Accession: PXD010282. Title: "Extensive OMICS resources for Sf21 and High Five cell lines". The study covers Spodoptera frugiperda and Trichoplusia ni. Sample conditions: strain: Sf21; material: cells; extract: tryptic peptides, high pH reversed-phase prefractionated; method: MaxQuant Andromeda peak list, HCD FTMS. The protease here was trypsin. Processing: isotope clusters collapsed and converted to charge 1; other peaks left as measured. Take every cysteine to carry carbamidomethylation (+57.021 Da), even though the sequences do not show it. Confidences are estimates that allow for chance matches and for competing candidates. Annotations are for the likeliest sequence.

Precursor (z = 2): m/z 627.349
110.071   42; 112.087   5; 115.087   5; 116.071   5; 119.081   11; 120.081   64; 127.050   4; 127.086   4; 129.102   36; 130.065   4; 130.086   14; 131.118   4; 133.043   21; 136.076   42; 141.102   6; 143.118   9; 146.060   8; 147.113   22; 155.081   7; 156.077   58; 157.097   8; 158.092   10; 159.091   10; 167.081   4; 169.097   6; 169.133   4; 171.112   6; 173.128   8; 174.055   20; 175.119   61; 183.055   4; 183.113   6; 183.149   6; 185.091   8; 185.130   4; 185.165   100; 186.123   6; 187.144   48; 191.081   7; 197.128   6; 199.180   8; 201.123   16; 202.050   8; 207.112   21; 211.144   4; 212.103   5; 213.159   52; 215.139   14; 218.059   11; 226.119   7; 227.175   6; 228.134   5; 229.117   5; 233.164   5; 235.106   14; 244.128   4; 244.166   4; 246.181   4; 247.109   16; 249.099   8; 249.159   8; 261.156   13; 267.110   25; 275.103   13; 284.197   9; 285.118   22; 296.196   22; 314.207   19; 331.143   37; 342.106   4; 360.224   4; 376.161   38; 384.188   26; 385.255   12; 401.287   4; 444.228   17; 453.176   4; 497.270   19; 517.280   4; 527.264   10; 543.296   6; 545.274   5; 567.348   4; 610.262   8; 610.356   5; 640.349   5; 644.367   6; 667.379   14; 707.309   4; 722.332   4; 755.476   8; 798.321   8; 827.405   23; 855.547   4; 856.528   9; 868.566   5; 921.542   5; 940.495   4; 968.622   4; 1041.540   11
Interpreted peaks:
156.077	y1 +H
285.118	y2 +E
384.188	y3 +V
497.270	y4 +I
610.356	y5 +L
667.379	y6 +G
827.405	y7 +C
940.495	y8 +L
1041.540	y9 +T
213.159	b2 +LV
314.207	b3 +T
267.110	y2-H2O
296.196	b3-H2O
185.165	a2
284.197	internal GLI
331.143	internal LCG
444.228	internal LCGL
110.071	H immonium
133.043	C(cam) immonium
Likeliest peptide: LVTLCGLIVEH (very strong)
Formula: C56H96N14O16S
Calculated mass: 1252.6849 Da
Share of listed intensity explained: 38%
Neutral mass: 1252.683 Da
Order not shown by the fragments: L1-V2